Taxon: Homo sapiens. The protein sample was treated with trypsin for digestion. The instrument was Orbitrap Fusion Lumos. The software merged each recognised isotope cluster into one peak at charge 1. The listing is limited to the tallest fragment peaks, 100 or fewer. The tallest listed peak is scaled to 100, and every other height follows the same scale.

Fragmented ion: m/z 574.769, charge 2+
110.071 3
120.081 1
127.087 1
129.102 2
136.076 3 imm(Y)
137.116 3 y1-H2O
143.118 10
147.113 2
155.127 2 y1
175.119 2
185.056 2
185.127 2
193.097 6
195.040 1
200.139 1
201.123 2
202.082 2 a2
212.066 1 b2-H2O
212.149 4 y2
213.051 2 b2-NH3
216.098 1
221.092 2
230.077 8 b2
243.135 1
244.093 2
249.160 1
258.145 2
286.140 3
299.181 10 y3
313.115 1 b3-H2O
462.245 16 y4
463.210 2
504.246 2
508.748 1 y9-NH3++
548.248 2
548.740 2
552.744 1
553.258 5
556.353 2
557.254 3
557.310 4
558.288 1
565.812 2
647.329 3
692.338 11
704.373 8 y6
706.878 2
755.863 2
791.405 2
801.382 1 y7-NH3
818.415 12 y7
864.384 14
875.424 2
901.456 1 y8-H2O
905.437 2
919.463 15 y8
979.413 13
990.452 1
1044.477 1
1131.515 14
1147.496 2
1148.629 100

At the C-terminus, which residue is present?
The residue is lysine (K).

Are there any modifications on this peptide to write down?
Affirmative: a heavy SILAC label on K10.

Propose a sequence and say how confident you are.
* DNTNEIYSGK(+8.01), probability 99%

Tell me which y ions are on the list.
y1, y2, y3, y4, y6, y7 and y8.